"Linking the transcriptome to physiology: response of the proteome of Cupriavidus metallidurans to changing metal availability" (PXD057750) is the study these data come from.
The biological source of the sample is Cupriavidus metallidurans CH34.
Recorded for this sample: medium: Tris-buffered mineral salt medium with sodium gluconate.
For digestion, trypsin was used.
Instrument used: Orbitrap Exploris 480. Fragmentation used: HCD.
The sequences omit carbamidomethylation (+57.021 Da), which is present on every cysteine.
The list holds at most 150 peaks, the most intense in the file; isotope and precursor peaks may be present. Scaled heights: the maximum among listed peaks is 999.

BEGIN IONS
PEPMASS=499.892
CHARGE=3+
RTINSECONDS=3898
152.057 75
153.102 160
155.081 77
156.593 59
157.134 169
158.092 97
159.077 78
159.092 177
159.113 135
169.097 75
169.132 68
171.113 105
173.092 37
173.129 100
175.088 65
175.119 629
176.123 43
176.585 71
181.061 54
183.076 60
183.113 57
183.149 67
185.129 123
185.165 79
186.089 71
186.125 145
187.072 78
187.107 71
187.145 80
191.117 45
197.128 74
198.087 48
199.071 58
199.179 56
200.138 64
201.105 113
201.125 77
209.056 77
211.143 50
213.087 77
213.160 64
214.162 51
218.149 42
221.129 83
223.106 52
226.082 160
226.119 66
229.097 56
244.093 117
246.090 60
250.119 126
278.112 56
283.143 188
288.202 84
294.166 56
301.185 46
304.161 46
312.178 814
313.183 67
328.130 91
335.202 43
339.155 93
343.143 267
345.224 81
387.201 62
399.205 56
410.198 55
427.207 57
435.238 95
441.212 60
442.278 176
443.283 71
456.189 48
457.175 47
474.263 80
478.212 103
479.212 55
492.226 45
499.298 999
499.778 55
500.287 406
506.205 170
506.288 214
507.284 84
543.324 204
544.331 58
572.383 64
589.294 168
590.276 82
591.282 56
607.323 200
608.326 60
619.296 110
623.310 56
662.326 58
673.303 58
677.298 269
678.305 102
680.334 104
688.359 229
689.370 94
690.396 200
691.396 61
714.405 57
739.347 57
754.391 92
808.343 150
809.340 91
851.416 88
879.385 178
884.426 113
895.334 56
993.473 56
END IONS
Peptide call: PMNYLAMSYDHR (confidence 99%)
Theoretical neutral mass: 1496.6541 Da; Intensity explained: 30%; Cleavages seen: 10 of 11; Species: Cupriavidus metallidurans; Measured neutral mass: 1496.654 Da; Residues the ladder does not order: P1-M2
Interpreted peaks: 156.593 -> y_2^2, 158.092 -> y_1-17, 175.119 -> y_1, 176.123 -> y_1 iso1, 201.105 -> a_2, 229.097 -> b_2, 294.166 -> y_2-18, 312.178 -> y_2, 313.183 -> y_2 iso1, 339.155 -> y_5^2, 343.143 -> b_3, 427.207 -> y_3, 478.212 -> a_4, 479.212 -> a_4 iso1, 506.205 -> b_4, 590.276 -> y_4, 591.282 -> y_4 iso1, 619.296 -> b_5, 673.303 -> b_6-17, 677.298 -> y_5, 678.305 -> y_5 iso1, 808.343 -> y_6, 809.340 -> y_6 iso1, 879.385 -> y_7